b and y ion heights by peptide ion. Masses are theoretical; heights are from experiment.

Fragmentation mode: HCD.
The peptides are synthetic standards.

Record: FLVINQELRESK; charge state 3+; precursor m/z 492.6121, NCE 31
147.113:30 <y1>
234.145:12 <y2>
261.160:43 <b2>
360.228:9 <b3>
445.241:8 <y7++>
502.262:47 <y8++>
519.289:6 <y4>
558.804:70 <y9++>
608.338:100 <y10++>
664.880:22 <y11++>
715.414:5 <b6>
761.415:17 <y6>
889.474:15 <y7>
1003.517:30 <y8>
1116.601:5 <y9>

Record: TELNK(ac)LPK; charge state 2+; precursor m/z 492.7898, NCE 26
147.113:3 <y1>
231.098:67 <b2>
244.166:30 <y2>
344.182:5 <b3>
357.250:8 <y3>
377.745:10 <y6++>
442.266:2 <y7++>
458.225:2 <b4>
527.355:8 <y4>
628.330:4 <b5>
641.398:35 <y5>
741.414:3 <b6>
754.482:100 <y6>
883.525:7 <y7>

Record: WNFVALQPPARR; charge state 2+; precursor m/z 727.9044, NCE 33
175.119:100 <y1>
301.130:93 <b2>
419.256:11 <y7++>
448.198:60 <b3>
454.775:6 <y8++>
504.309:9 <y9++>
547.266:12 <b4>
577.843:18 <y10++>
596.363:77 <y5>
618.303:11 <b5>
634.865:20 <y11++>
640.849:11 <b11++>
724.421:22 <y6>
731.388:9 <b6>
837.505:14 <y7>
859.446:14 <b7>
908.542:37 <y8>
1007.611:10 <y9>
1154.679:11 <y10>
1280.690:16 <b11>

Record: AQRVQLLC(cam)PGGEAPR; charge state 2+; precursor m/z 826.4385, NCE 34
175.119:61 <y1>
200.103:56 <b2>
272.172:50 <y2>
343.209:100 <y3>
356.204:56 <b3>
455.272:11 <b4>
529.273:11 <y5>
583.331:22 <b5>
683.347:83 <y7>
696.415:28 <b6>
726.891:17 <y13++>
790.920:6 <y14++>
809.499:33 <b7>
843.378:78 <y8>
956.462:78 <y9>
969.530:56 <b8>
1069.546:67 <y10>
1123.604:11 <b10>
1197.604:56 <y11>
1296.673:56 <y12>
1309.668:72 <b12>
1380.705:33 <b13>

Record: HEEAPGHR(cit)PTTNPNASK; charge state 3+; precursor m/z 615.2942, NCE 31
147.113:4 <y1>
234.145:7 <y2>
267.109:21 <b2>
305.182:3 <y3>
379.664:32 <b7++>
396.151:4 <b3>
458.207:17 <b8++>
465.238:23 <y9++>
467.188:11 <b4>
516.278:19 <y5>
543.781:3 <y10++>
564.241:1 <b5>
612.310:2 <y11++>
621.263:19 <b6>
630.321:5 <y6>
664.803:6 <b12++>
689.347:4 <y13++>
724.866:2 <y14++>
731.368:8 <y7>
758.322:9 <b7>
770.350:3 <b14++>
789.387:2 <y15++>
805.869:1 <b15++>
832.416:9 <y8>
853.908:3 <y16++>
915.407:3 <b8>
929.469:100 <y9>
1086.554:2 <y10>

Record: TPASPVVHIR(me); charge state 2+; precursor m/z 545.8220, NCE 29
189.135:5 <y1>
199.108:20 <b2>
270.145:21 <b3>
302.219:3 <y2>
357.177:28 <b4>
367.737:30 <y6++>
411.253:19 <y7++>
439.278:9 <y3>
446.772:8 <y8++>
495.298:47 <y9++>
538.346:12 <y4>
553.298:1 <b6>
637.414:7 <y5>
734.467:100 <y6>
821.499:34 <y7>
892.536:36 <y8>
902.509:3 <b9>
989.589:2 <y9>

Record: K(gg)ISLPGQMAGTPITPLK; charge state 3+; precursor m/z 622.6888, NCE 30
147.113:16 <y1>
260.197:5 <y2>
327.203:6 <b5++>
334.721:24 <y6++>
355.713:5 <b6++>
356.229:18 <b2>
357.250:60 <y3>
385.245:3 <y7++>
419.743:24 <b7++>
443.261:8 <b3>
458.297:24 <y4>
520.781:5 <b9++>
556.345:75 <b4>
571.381:5 <y5>
653.398:3 <b5>
655.860:9 <y13++>
668.434:94 <y6>
710.420:21 <b6>
769.482:15 <y7>
826.503:96 <y8>
838.478:100 <b7>
897.540:62 <y9>
969.519:11 <b8>
1028.581:25 <y10>
1040.556:4 <b9>
1097.577:3 <b10>

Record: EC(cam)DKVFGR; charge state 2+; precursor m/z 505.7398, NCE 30
175.119:23 <y1>
232.140:28 <y2>
290.081:11 <b2>
303.690:12 <y5++>
361.203:10 <y6++>
379.209:100 <y3>
405.107:3 <b3>
441.219:54 <y7++>
478.277:85 <y4>
533.202:1 <b4>
606.372:37 <y5>
632.271:6 <b5>
721.399:60 <y6>
836.361:1 <b7>
881.430:3 <y7>

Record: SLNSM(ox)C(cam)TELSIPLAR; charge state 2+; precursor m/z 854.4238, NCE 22
175.119:4 <y1>
201.123:2 <b2>
246.156:3 <y2>
315.166:2 <b3>
359.240:2 <y3>
402.198:2 <b4>
456.293:100 <y4>
549.234:3 <b5>
569.377:10 <y5>
653.828:1 <y11++>
656.409:17 <y6>
697.344:3 <y12++>
709.264:2 <b6>
754.366:13 <y13++>
769.493:9 <y7>
810.312:1 <b7>
898.536:6 <y8>
939.355:5 <b8>
999.583:6 <y9>
1052.439:9 <b9>
1139.471:4 <b10>
1159.614:8 <y10>
1252.555:11 <b11>
1306.649:3 <y11>
1393.681:4 <y12>
1533.729:1 <b14>

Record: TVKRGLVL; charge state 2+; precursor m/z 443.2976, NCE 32
132.102:21 <y1>
201.123:23 <b2>
231.170:13 <y2>
328.216:5 <b6++>
343.240:5 <y6++>
377.750:16 <b7++>
392.774:7 <y7++>
485.319:4 <b4>
542.341:6 <b5>
557.377:12 <y5>
655.425:32 <b6>
685.472:100 <y6>
754.493:22 <b7>
784.540:8 <y7>

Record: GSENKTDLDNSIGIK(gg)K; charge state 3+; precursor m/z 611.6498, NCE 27
145.061:4 <b2>
147.113:4 <y1>
336.724:4 <y5++>
380.240:2 <y6++>
388.146:1 <b4>
389.251:14 <y2>
437.261:2 <y7++>
480.717:4 <b9++>
502.335:13 <y3>
516.241:2 <b5>
537.739:6 <b10++>
559.356:100 <y4>
581.255:19 <b11++>
617.289:2 <b6>
672.440:26 <y5>
723.402:2 <y12++>
732.316:10 <b7>
759.472:12 <y6>
780.423:4 <y13++>
844.944:3 <y14++>
845.400:9 <b8>
873.515:6 <y7>
960.427:14 <b9>
988.542:3 <y8>
1074.470:4 <b10>
1161.502:10 <b11>

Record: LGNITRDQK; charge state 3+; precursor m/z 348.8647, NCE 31
147.113:25 <y1>
171.113:18 <b2>
275.171:20 <y2>
285.156:9 <b3>
380.719:13 <y6++>
390.198:8 <y3>
466.251:28 <y8++>
546.299:13 <y4>
647.347:100 <y5>
760.431:48 <y6>

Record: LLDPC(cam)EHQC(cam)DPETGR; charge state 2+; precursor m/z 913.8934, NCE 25
232.140:1 <y2>
333.188:3 <y3>
342.202:1 <b3>
559.283:41 <y5>
674.310:1 <y6>
728.328:3 <b6>
743.296:100 <y12++>
800.809:17 <y13++>
834.341:4 <y7>
857.351:2 <y14++>
865.387:4 <b7>
962.400:5 <y8>
993.446:3 <b8>
1099.458:5 <y9>
1268.503:21 <b10>